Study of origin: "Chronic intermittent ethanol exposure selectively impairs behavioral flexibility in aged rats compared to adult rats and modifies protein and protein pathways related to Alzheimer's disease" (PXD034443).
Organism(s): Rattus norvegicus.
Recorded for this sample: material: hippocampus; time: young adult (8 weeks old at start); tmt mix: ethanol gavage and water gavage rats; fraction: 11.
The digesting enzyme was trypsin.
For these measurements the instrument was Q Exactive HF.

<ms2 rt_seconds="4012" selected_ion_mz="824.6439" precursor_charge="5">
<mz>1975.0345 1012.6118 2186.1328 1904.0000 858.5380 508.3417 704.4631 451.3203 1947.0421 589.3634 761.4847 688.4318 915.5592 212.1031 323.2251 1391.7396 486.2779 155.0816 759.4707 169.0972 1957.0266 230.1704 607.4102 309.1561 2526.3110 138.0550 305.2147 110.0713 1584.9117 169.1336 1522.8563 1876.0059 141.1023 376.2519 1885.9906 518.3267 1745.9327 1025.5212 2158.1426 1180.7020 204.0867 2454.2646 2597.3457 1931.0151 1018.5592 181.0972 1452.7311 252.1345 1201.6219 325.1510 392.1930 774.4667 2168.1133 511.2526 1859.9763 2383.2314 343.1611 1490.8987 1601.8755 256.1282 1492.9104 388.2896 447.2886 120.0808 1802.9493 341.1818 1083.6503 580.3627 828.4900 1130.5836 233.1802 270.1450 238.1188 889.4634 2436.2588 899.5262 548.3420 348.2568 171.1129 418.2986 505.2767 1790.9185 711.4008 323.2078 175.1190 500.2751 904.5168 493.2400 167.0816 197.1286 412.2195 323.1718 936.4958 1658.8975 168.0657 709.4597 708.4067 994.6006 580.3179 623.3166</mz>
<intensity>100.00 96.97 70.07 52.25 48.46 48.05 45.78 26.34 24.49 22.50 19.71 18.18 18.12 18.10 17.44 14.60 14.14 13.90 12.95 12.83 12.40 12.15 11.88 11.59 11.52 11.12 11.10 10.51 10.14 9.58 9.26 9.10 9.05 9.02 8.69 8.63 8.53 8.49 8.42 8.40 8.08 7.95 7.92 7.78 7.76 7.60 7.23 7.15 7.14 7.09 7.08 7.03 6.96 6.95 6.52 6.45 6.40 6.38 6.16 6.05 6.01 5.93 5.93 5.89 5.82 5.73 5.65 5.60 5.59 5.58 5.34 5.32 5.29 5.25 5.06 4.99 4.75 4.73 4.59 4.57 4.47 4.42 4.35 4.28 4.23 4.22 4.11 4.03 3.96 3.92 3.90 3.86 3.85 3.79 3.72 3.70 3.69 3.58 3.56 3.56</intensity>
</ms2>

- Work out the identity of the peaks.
  451.3203: y1 +K(tmtpro), 508.3417: y2 +G, 607.4102: y3 +V, 704.4631: y4 +P, 761.4847: y5 +G, 858.5380: y6 +P, 915.5592: y7 +G, 1012.6118: y8 +P, 1083.6503: y9 +A, 1180.7020: y10 +P, 1522.8563: y14, 376.2519: b1 +(tmtpro)-A, 447.2886: b2 +A, 518.3267: b3 +A, 589.3634: b4 +A, 688.4318: b5 +V, 759.4707: b6 +A, 1391.7396: b12, 1601.8755: b14 +PL, 1658.8975: b15 +G, 1745.9327: b16 +S, 1802.9493: b17 +G, 1904.0000: b18 +T, 1975.0345: b19 +A, 2186.1328: b21 +PN, 2526.3110: b25, 2597.3457: b26 +A, 828.4900: b7-H2O, 899.5262: b8-H2O, 1885.9906: b18-H2O, 1957.0266: b19-H2O, 2168.1133: b21-H2O, 348.2568: a1, 1876.0059: a18, 1947.0421: a19, 2158.1426: a21, 141.1023: int AP-CO, 155.0816: int PG, 169.0972: int AP, 169.1336: int PV-CO, 171.1129: int AV, 197.1286: int PV, 212.1031: int PN, 238.1188: int PAS-H2O, 252.1345: int PGP, 256.1282: int PAS, 270.1450: int TAP, 309.1561: int PNP, 323.1718: int PAPG, 341.1818: int PTAA, 343.1611: int PASS, 412.2195: int PLGSG, 505.2767: int PGPGPV, 511.2526: int PASSPA, 305.2147: whole tag

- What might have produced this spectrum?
  (tmtpro)-AAAAVASAASC(cam)RPLGSGTAPNPTAAAPASSPAPGPGPVGK(tmtpro) (confidence 99%)

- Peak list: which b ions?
  b1, b2, b3, b4, b5, b6, b12, b14, b15, b16, b17, b18, b19, b21, b25 and b26.

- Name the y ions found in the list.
  y1, y2, y3, y4, y5, y6, y7, y8, y9, y10 and y14.

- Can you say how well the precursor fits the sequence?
  The deviation from the calculated m/z of 824.6438 is +0.1 ppm.